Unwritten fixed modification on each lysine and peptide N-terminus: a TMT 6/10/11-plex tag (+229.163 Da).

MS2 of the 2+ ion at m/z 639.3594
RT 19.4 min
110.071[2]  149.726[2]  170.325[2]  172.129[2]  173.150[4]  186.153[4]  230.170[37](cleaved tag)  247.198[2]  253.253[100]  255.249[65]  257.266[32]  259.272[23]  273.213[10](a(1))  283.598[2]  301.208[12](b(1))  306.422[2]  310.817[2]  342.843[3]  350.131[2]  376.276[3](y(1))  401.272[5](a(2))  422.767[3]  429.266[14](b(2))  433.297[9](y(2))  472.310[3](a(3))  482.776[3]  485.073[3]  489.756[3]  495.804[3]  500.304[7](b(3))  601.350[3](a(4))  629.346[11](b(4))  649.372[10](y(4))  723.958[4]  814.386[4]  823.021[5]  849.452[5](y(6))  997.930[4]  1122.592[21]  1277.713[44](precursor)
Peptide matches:
  AQAESEGK	very strong
Modified residues: only the fixed ones | Theoretical neutral mass: 1276.7029 Da | Precursor error: +1.1 ppm | Explained intensity: 37% | From protein: 60S ribosomal protein L7a (KIW84_073987, A0A9D4VQZ9) | Taxon: Pisum sativum

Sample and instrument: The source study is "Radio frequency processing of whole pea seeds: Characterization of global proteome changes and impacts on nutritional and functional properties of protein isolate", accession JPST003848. The sample under study is from Lathyrus oleraceus subsp. oleraceus. Sample conditions: material: seed protein isolate. The proteins had been digested by trypsin. Spectra from Q Exactive.